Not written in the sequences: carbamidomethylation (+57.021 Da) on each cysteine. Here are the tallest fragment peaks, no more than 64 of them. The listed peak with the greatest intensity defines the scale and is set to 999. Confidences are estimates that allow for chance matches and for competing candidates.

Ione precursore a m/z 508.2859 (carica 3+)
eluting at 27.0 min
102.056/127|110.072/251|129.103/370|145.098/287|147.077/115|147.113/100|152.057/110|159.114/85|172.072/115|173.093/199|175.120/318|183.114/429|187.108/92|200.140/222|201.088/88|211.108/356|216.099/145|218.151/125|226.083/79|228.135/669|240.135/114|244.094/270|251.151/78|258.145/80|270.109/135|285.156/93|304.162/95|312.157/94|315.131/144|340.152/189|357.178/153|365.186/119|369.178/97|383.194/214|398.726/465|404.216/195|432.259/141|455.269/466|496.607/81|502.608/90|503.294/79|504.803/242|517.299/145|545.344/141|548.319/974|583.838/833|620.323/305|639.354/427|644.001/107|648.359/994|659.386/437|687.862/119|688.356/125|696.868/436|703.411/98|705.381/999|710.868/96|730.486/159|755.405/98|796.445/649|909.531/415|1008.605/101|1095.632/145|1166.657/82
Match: LNEASVLHNLKER (secure, 99%)
Modifications: none
Molecular formula: C65H111N21O21
Calculated mass: 1521.8263 Da
Precursor error: +6.3 ppm
Explained intensity: 74%
Bond coverage: 12 of 12
What each peak is: y12^2 705.38; y11^2 648.36; y9^2 548.32; y10^2 583.84; b2 228.14; y6 796.45; y7^2 455.27; y6^2 398.73; y5 659.39; y12-NH3^2 696.87; y11-H2O^2 639.35; y7 909.53; b2-NH3 211.11; y1 175.12; int(NE) 244.09; imm H 110.07; y8^2 504.80; a2 200.14; int(EA-CO) 173.09; b3-NH3 340.15; b3 357.18; y9 1095.63; int(NE-CO) 216.10; int(NEA) 315.13; y4 545.34; y3 432.26; imm E 102.06; int(KE-H2O) 240.14; y8 1008.61; y2 304.16; int(SV) 187.11; parent-NH3^3 502.61; int(EA) 201.09; int(SV-CO) 159.11; int(KE) 258.15; int(NE-H2O) 226.08; int(LH) 251.15

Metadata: Sample species: Homo sapiens. Experimental condition: strain: HUVEC; material: endothelial cell lysate immunoprecipitate; treatment: VEGF; time: 10 min; extract: control IP (mouse IgG); method: nanoLC-MS/MS Q Exactive, label-free DDA. Fragmentation: HCD.